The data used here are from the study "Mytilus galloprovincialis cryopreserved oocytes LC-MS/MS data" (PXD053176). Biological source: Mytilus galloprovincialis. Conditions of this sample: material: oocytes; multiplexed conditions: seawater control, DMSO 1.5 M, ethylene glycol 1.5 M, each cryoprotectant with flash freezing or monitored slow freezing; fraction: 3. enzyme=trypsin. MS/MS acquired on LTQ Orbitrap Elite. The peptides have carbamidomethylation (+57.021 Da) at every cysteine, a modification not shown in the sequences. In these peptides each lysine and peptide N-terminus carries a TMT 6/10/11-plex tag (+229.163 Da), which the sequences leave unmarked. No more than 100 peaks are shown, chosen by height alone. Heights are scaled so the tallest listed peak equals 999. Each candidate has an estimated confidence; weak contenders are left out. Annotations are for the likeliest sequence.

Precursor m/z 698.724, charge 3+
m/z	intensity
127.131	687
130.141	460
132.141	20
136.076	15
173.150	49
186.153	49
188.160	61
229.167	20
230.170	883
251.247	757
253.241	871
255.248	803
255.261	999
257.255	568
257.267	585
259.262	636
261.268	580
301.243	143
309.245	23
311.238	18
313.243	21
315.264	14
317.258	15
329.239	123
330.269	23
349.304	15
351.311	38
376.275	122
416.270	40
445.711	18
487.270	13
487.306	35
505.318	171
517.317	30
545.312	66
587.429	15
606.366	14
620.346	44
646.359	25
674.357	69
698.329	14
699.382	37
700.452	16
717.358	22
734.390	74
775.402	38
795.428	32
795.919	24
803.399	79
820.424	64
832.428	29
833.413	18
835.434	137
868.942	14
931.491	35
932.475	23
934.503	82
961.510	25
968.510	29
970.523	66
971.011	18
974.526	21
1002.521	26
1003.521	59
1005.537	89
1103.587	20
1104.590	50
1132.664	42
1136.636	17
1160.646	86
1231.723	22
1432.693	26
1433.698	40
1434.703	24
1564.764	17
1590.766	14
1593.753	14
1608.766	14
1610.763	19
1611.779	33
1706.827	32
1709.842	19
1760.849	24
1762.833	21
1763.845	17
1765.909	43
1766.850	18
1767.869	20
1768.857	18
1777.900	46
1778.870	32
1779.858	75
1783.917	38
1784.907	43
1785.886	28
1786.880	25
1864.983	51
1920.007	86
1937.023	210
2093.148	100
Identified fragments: tag ion = 230.170; tag reporter = 127.131; tag reporter = 130.141; y2 = 505.318; a1 = 301.243; y5 = 835.434; b1 = 329.239; y1 = 376.275; b6 = 1160.646; y6 = 934.503; b5 = 803.399; y4 = 734.390; b4 = 674.357; b3 = 545.312; y3 = 620.346; y11 = 1765.909; a6 = 1132.664; b2 = 416.270; a5 = 775.402; y2-H2O = 487.306; b10++ = 795.428; a3 = 517.317; a4 = 646.359; y4-NH3 = 717.358
Matches:
- VSEEEKVTNDEK - 90%
Modifications: only the fixed ones | Formula: C81[13C]12H155N18[15N]3O32 | Calculated monoisotopic mass: 2093.1461 Da | Intensity explained: 30% | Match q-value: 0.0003 | From protein: Chloride channel CLIC-like protein 1 (MGAL_10B042847, A0A8B6F3W1) | Protein positions: 85-96 | Protein's organism: Mytilus galloprovincialis | Order not shown by the fragments: none